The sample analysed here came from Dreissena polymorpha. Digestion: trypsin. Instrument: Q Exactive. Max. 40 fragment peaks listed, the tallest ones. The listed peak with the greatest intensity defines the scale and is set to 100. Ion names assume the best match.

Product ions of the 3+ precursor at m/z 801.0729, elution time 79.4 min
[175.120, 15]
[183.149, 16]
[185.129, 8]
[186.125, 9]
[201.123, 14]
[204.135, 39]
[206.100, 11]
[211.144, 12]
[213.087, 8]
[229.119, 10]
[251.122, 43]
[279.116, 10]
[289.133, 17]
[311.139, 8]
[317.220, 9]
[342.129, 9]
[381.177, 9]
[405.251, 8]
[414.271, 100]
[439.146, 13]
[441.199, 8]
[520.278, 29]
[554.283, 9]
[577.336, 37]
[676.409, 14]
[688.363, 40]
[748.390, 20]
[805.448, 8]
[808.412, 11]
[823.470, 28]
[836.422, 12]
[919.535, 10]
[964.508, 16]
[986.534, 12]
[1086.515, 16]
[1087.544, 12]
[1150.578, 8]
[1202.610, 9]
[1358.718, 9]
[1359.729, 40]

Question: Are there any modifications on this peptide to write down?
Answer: Yes. To report: carbamidomethylation on C3.

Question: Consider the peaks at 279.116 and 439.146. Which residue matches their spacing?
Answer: Delta = 160.030; match: cysteine (C) with carbamidomethylation (residue mass 160.031).

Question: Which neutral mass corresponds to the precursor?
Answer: The calculation (m/z − 1.00728) × 3 returns 2400.197 Da.

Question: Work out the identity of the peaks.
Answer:
- y_2+ +GK, 204.14
- y_3+ +I, 317.22
- y_4+ +P, 414.27
- y_5+ +Y, 577.34
- y_6+ +V, 676.41
- y_7+ +F, 823.47
- y_8+ +Y, 986.53
- y_10+ +DT, 1202.61
- b_2+ +MF, 279.12
- b_3+ +C(+57.02), 439.15
- b_6++ +KPP, 381.18
- b_9+ +PID, 1086.52
- y_2-H2O+, 186.13
- a_2+, 251.12
- internal PI-CO, 183.15
- internal ID-CO, 201.12
- internal PI, 211.14
- internal ID, 229.12
- internal C(+57.02)K, 289.13
- internal YF, 311.14
- internal PPPI, 405.25
- internal PPPID, 520.28
- internal PIDLD, 554.28

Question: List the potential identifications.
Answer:
* MFC(+57.02)KPPPIDLDTYFVYPIGK: 99%

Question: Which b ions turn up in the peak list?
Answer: b2, b3, b6 and b9.

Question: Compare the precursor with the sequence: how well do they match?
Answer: Theoretical m/z = 801.0705, thus error = +2.9 ppm.

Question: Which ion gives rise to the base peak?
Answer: m/z 414.271 represents y_4+, namely the last 4 residues (PIGK), charge 1+.

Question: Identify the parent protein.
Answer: Metalloendopeptidase (DPMN_149958, A0A9D4FCS7), residues 1087 to 1106.